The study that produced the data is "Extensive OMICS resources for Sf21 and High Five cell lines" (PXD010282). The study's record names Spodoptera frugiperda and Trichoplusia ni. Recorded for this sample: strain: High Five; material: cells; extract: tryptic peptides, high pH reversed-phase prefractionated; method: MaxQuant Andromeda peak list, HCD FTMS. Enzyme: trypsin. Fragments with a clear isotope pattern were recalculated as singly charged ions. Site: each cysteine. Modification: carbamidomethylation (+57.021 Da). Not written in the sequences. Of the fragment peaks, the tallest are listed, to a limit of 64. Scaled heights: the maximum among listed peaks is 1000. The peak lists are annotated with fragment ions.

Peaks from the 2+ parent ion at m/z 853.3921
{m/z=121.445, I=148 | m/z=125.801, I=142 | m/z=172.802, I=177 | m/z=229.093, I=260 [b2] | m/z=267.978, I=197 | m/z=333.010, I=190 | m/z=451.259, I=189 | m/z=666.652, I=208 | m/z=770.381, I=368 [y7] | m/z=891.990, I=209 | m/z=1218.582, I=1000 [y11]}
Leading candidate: NNSTAPYSTPPSNAER
Conf.: uncertain, 60%
Lower-ranked matches: other (uncertain, 40%)